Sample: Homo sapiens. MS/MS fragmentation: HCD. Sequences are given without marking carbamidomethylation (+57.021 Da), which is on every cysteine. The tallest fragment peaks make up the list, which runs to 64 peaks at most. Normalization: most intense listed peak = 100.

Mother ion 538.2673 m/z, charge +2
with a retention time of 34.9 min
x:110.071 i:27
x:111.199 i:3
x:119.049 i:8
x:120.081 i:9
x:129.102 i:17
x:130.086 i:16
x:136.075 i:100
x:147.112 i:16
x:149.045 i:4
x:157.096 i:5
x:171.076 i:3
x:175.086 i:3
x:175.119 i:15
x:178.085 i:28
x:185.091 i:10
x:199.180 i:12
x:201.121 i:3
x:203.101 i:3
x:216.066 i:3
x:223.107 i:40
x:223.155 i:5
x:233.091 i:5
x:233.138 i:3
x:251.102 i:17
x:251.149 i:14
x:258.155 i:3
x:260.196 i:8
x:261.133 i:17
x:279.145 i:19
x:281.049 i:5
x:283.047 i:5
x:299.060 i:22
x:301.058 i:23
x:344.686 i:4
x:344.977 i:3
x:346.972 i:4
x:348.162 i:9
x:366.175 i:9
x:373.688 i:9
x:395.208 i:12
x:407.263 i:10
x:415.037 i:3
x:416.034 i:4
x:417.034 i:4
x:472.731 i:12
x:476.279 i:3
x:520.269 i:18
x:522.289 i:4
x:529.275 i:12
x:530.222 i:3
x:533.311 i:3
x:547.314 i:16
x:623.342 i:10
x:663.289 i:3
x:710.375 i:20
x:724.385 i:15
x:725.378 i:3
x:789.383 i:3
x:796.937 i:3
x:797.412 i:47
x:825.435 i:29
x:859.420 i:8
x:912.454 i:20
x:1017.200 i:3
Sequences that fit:
1. YSTTTDFIK - 99%
Modifications: none
Formula: C49H74N10O17
Precursor mass error: -3.1 ppm
Matched intensity: 41%
Backbone bonds with an ion: 8 of 8
Measured neutral mass: 1074.520 Da
Peak identities:
imm. F: 120.081
y1-18: 129.102
y1-17: 130.086
imm. Y: 136.075
y1: 147.112
a2: 223.107
b2-18: 233.091
b2: 251.102
y2: 260.196
y3: 407.263
y4: 522.289
y5: 623.342
y6: 724.385
y7: 825.435
y8: 912.454